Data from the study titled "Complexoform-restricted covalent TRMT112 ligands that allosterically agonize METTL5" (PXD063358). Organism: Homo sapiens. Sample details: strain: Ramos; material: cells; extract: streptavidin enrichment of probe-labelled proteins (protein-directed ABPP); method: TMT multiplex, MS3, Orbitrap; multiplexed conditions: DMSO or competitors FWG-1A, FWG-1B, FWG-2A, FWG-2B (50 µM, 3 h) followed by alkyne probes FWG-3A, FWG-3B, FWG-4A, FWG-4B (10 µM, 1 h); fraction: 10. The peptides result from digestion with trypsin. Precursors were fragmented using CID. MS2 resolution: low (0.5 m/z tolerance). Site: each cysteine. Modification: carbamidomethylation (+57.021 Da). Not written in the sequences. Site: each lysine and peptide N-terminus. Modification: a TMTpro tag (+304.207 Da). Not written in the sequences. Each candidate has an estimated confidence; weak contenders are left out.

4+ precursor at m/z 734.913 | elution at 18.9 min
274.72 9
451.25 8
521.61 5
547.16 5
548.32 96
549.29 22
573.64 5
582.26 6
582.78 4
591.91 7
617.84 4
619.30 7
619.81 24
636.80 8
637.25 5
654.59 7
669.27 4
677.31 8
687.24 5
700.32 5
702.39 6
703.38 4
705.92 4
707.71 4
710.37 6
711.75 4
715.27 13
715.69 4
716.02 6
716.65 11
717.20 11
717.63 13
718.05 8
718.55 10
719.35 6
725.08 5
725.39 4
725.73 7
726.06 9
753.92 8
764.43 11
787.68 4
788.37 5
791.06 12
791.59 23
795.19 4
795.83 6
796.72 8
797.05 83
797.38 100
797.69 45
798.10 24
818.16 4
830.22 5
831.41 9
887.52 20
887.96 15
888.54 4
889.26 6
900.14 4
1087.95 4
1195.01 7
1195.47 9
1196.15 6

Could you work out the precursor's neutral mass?
First m/z − 1.00728, then × 4: 2935.623 Da.

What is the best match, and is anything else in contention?
RKPPTANNSQAPSTNSEPK [confident, 99%]

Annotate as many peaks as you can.
274.72 [y2^2+], 451.25 [y1], 548.32 [y2], 549.29 [y2 isotope], 617.84 [y9^2+], 677.31 [y3], 764.43 [y4], 797.38 [b17^3+], 887.52 [b11^2+], 1195.47 [b17^2+]